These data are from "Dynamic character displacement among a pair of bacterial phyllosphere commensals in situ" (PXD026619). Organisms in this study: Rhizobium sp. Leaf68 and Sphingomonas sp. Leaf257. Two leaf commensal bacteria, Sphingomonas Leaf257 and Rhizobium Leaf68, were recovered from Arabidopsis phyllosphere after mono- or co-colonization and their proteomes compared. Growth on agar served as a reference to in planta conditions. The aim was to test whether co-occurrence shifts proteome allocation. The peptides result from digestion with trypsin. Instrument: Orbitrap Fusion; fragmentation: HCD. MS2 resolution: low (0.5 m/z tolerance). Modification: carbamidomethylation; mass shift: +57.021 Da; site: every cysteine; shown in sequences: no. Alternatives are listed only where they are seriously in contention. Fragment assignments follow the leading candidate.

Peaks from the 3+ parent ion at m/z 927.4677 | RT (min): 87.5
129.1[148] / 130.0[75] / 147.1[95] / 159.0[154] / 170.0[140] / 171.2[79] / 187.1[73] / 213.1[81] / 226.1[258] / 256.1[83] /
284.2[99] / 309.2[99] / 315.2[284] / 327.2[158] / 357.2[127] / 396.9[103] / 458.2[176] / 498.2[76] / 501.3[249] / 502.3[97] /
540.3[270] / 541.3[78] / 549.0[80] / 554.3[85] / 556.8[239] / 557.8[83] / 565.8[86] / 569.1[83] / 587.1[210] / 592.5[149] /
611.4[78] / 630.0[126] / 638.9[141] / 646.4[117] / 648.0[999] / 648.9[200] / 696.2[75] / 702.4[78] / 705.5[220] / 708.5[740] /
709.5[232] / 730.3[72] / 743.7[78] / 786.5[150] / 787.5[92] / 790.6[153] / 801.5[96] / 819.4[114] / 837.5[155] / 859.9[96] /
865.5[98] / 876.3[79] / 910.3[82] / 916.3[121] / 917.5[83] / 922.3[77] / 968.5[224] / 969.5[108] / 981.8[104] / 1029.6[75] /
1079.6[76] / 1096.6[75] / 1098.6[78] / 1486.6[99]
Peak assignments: y1-H2O 129.1 | y1 147.1 | immonium W 159.0 | a2 256.1 | b2 284.2 | y3 315.2 | b4 498.2 | y5 540.3 | y5 isotope 541.3 | y10^2 549.0 | b10^2 565.8 | y6 611.4 | b12^2 630.0 | y12^2 648.0 | y13^2 705.5 | y7 708.5 | y7 isotope 709.5 | y15^2 790.6 | b7 801.5 | y8-H2O 819.4 | y8 837.5 | y25^3 865.5 | y17^2 876.3 | b8 916.3 | b8 isotope 917.5 | y9 968.5 | y9 isotope 969.5 | y19-H2O^2 981.8 | b9 1029.6 | y10-NH3 1079.6 | y10 1096.6 | y21^2 1098.6 | b14 1486.6
Top hit: WPLTSTDDLTAGLDPTQMEPAPKPAK
Conf.: 99%
Also possible: none found
Elemental formula: C123H194N30O41S; Precursor error: +2.7 ppm; Intensity explained: 59%; Bond coverage: 20 of 25; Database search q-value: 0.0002